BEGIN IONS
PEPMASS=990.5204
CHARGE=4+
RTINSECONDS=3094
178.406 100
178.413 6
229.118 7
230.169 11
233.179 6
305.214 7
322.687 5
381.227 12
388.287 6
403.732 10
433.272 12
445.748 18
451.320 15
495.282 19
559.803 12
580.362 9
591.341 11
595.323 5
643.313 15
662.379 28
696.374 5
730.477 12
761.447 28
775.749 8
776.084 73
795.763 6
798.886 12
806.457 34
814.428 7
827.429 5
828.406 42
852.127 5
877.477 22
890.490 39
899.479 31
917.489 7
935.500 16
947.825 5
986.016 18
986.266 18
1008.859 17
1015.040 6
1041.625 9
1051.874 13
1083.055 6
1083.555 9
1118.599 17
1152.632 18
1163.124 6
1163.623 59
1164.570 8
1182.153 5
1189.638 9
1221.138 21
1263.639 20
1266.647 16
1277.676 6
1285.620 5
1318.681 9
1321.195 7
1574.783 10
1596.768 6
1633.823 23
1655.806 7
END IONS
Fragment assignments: {"451.320": "y1", "580.362": "y2", "806.457": "y4", "403.732": "y4++", "935.500": "y5", "1164.570": "y8", "1263.639": "y9", "1596.768": "y12", "798.886": "y12++", "1015.040": "y13++", "1163.623": "y16++", "776.084": "y16+++", "1221.138": "y17++", "814.428": "y17+++", "1277.676": "y18++", "852.127": "y18+++", "1321.195": "y19++", "947.825": "y21+++", "433.272": "b1", "591.341": "b3", "662.379": "b4", "761.447": "b5", "890.490": "b6", "1118.599": "b8", "1189.638": "b9", "1318.681": "b10", "1633.823": "b13", "1182.153": "b17++", "917.489": "y5-H2O", "986.016": "precursor-H2O++++", "986.266": "precursor-NH3++++", "229.118": "int(VE)", "730.477": "int(PTVK[TMTpro])", "305.214": "tag ion"}
Sequences that fit:
1) [TMTpro]-QGTAVEVEAESLDPTVK[TMTpro]PVDVGGDEPEEK[TMTpro] + a sodium ion in place of a proton (+21.982 Da) (site open), 90%
Protein match: Nuclear autoantigenic sperm protein (NASP, P49321)
Location: 289-317

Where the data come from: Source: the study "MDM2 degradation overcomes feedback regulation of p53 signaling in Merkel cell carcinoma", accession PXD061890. Source organism: Homo sapiens. Cells lysed in 8 M urea/EPPS, reduced (TCEP), alkylated (iodoacetamide), methanol-chloroform precipitated, trypsin digested, TMT labelled and fractionated; analysed on Orbitrap Fusion Lumos. Digestion: trypsin. Fragmentation by HCD; spectra measured on Orbitrap Fusion Lumos.